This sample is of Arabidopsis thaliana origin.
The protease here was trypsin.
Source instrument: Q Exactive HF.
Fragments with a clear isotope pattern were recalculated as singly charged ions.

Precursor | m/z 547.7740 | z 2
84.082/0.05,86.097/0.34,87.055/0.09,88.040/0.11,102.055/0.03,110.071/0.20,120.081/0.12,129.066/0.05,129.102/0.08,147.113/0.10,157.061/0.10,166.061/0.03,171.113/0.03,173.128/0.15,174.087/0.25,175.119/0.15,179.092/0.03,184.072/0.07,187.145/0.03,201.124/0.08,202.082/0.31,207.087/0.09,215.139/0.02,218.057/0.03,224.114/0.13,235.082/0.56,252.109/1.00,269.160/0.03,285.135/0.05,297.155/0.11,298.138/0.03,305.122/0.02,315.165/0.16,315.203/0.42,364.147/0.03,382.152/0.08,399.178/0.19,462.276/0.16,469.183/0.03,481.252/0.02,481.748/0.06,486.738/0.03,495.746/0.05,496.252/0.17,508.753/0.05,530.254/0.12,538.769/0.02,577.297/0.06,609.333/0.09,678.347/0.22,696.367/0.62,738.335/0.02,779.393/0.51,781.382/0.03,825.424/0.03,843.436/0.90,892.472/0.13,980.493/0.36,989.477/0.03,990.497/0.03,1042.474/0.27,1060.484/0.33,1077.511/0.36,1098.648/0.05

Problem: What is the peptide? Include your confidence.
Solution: NHFSLSSFR
Probability correct: 99%

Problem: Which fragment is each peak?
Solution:
86.097: Imm-L/I
87.055: a1
110.071: Imm-H
120.081: Imm-F
173.128: int(SL-CO)
175.119: y1
201.124: int(SL)
224.114: a2
235.082: b2-NH3
252.109: b2
285.135: int(HF)
382.152: b3-NH3
399.178: b3
469.183: b4-NH3
481.748: y8-H2O++
496.252: y4
538.769: p-H2O++
609.333: y5
696.367: y6
825.424: y7-H2O
843.436: y7
980.493: y8

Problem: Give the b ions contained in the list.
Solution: b2 and b3.

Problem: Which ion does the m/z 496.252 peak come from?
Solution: m/z 496.252, ion y4, the last 4 residues (SSFR), charge 1+.